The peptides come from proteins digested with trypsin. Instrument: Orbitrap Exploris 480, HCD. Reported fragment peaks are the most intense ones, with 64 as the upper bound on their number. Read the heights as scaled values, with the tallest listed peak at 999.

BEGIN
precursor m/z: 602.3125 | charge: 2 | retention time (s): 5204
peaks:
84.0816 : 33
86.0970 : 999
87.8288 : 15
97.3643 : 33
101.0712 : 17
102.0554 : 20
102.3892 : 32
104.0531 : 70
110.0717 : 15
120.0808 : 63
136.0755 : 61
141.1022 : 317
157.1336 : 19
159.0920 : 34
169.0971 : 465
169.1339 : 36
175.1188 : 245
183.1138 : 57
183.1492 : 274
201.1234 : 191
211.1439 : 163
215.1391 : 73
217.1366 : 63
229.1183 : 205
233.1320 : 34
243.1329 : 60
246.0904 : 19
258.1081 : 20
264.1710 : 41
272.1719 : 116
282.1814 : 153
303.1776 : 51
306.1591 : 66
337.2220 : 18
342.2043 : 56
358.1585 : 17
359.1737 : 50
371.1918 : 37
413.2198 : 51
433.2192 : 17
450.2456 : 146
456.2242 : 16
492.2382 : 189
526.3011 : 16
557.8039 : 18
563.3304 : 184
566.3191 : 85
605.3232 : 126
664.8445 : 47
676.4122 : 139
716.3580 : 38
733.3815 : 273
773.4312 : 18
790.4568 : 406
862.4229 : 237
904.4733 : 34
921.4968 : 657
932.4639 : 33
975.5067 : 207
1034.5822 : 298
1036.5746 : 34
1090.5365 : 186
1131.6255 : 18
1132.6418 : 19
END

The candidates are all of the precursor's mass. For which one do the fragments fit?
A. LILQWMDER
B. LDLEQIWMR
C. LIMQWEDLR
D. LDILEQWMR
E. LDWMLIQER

Best fit: B

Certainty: 0.99
Peak labels: 86.0970 imm L/I | 101.0712 imm Q | 102.0554 imm E | 104.0531 imm M | 159.0920 imm W | 175.1188 y1 | 201.1234 a2 | 215.1391 int LE-CO | 229.1183 b2 | 243.1329 int LE | 258.1081 int EQ | 306.1591 y2 | 342.2043 b3 | 358.1585 int DLE | 371.1918 int LEQ | 492.2382 y3 | 605.3232 y4 | 716.3580 y5-NH3 | 733.3815 y5 | 862.4229 y6 | 975.5067 y7 | 1090.5365 y8
Likely co-fragmented peptide: APIMNLLFQR, 2+, precursor 601.84. Ions: 169.0971 b2 | 282.1814 b3 | 303.1776 y2 | 413.2198 b4 | 450.2456 y3 | 563.3304 y4 | 676.4122 y5 | 790.4568 y6 | 921.4968 y7 | 1034.5822 y8